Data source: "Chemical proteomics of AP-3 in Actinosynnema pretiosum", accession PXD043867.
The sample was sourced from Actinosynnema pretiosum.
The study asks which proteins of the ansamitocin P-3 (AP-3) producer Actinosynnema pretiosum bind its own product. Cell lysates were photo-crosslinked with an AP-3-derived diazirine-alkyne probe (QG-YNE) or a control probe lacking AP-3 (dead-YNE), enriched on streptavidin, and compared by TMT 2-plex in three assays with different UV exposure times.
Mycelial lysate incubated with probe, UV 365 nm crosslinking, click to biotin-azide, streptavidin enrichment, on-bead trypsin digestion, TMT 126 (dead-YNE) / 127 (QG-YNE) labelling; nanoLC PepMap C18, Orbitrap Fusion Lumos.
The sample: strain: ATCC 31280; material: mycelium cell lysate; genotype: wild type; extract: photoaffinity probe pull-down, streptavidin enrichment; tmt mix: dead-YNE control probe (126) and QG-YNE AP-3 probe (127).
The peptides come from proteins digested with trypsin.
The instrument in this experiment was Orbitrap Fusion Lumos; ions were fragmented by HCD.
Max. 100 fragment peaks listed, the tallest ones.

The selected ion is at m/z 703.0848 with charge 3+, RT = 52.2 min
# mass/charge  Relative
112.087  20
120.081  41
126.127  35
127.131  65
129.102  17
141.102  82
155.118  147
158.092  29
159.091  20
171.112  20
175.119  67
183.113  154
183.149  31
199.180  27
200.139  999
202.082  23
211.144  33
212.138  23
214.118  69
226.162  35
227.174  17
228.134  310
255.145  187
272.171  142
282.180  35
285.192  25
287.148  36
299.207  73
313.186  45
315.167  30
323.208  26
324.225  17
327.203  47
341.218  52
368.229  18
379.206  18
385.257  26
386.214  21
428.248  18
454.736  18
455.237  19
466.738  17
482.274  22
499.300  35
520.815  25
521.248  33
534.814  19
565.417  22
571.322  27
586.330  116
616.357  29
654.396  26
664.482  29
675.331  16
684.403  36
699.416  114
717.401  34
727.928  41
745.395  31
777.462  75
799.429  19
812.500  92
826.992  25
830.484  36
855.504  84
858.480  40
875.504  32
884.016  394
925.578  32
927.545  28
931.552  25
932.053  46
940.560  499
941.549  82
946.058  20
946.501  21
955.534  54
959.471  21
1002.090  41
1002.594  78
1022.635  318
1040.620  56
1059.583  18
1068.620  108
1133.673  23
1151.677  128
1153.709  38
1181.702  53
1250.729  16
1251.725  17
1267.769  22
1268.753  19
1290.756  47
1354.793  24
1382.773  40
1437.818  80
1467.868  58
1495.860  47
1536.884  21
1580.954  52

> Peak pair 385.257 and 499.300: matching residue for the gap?
The spacing of 114.043 matches asparagine (N), whose residue mass is 114.043.

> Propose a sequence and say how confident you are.
NILGGVVFREPIIISNIPR
Posterior probability: 99%

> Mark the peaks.
- 175.119: y1
- 272.171: y2
- 385.257: y3
- 499.300: y4
- 586.330: y5
- 699.416: y6
- 812.500: y7
- 925.578: y8
- 1022.635: y9
- 1151.677: y10
- 654.396: y11++
- 727.928: y12++
- 777.462: y13++
- 826.992: y14++
- 855.504: y15++
- 884.016: y16++
- 940.560: y17++
- 228.134: b2
- 341.218: b3
- 158.092: y1-NH3
- 255.145: y2-NH3
- 368.229: y3-NH3
- 482.274: y4-NH3
- 1133.673: y10-H2O
- 1290.756: y11-NH3
- 1437.818: y12-NH3
- 1536.884: y13-NH3
- 875.504: y16-NH3++
- 931.552: y17-H2O++
- 932.053: y17-NH3++
- 323.208: b3-H2O
- 200.139: a2
- 171.112: int LG
- 183.149: int PI-CO
- 199.180: int IL-CO
- 202.082: int SN
- 211.144: int PI
- 214.118: int GGV
- 227.174: int IL
- 313.186: int GGVV
- 315.167: int ISN
- 324.225: int PII
- 327.203: int LGGV
- 428.248: int IISN
- 112.087: R-NH3 immonium
- 120.081: F immonium

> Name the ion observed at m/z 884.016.
The peak at m/z 884.016 comes from y16++, that is, the last 16 residues (GGVVFREPIIISNIPR), charge 2+.

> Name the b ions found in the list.
b2 and b3.

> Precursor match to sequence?
Calculation gives m/z 703.0844, hence an error of +0.6 ppm.

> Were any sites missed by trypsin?
Cleavage was missed after R9, for a total of 1.